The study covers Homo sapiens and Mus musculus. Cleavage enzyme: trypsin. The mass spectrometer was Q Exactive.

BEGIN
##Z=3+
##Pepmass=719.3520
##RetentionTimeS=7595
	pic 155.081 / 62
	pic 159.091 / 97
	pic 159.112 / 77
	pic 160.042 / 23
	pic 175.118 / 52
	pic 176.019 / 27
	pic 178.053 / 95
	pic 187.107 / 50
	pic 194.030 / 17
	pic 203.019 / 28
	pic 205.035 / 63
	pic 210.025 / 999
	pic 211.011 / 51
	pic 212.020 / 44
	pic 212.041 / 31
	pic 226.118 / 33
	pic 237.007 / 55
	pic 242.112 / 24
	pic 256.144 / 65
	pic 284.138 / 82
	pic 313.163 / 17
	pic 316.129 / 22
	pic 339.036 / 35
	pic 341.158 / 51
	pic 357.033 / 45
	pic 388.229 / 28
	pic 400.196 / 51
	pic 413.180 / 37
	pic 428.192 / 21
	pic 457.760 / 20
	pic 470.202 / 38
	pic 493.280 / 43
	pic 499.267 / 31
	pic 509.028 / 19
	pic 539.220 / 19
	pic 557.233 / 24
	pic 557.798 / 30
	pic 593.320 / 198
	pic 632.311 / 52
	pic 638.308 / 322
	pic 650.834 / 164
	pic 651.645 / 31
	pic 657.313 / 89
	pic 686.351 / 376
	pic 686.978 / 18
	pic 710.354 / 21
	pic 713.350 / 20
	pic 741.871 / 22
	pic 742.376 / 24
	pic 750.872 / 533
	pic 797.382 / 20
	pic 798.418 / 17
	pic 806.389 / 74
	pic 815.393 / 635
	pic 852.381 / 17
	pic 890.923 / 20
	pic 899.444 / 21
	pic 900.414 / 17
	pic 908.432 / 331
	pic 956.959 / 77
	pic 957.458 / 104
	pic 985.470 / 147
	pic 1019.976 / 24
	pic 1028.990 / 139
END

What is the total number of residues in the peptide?
Number of residues: 21.

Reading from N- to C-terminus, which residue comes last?
Arginine [R].

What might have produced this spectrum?
1. VSGPWEEADAEAVARAEAAAR 0.99

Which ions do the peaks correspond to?
y1 175.118
y4 388.229
y9^2+ 457.760
y10^2+ 493.280
y11^2+ 557.798
y12^2+ 593.320
y13^2+ 650.834
y14^2+ 686.351
y15^2+ 750.872
y16^2+ 815.393
y17^2+ 908.432
y18^2+ 956.959
y18^3+ 638.308
y19^2+ 985.470
y19^3+ 657.313
y20^2+ 1028.990
b2 187.107
y5-H2O 499.267
y8-NH3 798.418
y15-H2O^2+ 741.871
y16-H2O^2+ 806.389
y20-H2O^2+ 1019.976
b3-H2O 226.118
a2 159.112
prec-H2O^3+ 713.350
int(GP) 155.081
int(SGP) 242.112
int(PW-CO) 256.144
int(PW) 284.138
int(WE) 316.129
int(GPW) 341.158
int(PWE) 413.180
int(SGPW) 428.192
int(GPWE) 470.202
immonium W 159.091
y15-H2O^2+ isotope 742.376
y18^2+ isotope 957.458